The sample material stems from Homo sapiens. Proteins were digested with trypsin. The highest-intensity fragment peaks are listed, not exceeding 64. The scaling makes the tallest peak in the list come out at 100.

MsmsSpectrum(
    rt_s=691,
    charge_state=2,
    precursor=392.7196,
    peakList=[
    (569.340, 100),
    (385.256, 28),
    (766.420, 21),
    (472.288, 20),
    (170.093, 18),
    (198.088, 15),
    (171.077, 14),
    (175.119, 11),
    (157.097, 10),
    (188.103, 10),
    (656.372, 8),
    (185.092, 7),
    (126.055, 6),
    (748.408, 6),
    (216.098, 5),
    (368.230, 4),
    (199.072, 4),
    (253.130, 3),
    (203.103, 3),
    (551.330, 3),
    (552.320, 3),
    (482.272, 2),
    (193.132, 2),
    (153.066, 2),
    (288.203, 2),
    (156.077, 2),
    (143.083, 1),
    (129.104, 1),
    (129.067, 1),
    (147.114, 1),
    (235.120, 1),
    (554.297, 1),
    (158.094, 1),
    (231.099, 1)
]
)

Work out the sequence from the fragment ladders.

Neutral precursor mass: 783.425 Da, from m/z 392.7196 at charge 2+.

y-ion ladder, read starting at the C-terminus, from H2O plus a proton (19.018):
y1 175.119: +156.101 = R
y2 288.203: +113.084 = L/I
y3 385.256: +97.053 = P
y4 472.288: +87.032 = S
y5 569.340: +97.052 = P
y6 656.372: +87.032 = S
From the last y ion to the intact peptide (MH+): 128.06 = Q

The sequence assigned to this spectrum is QSPSPLR, and its computed mass is 783.424 Da. These steps cannot tell L from I.

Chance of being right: 0.85
Alternatives: QSPSPIR, 0.15
Interpreted peaks (top candidate): y1 175.119; y2 288.203; y3 385.256; y4 472.288; y5 569.340; y6 656.372; b2 216.098; y1-NH3 158.094; y3-NH3 368.230; y5-H2O 551.330; y5-NH3 552.320; b2-H2O 198.088; b2-NH3 199.072; a2 188.103; internal-SP-CO 157.097; internal-SP 185.092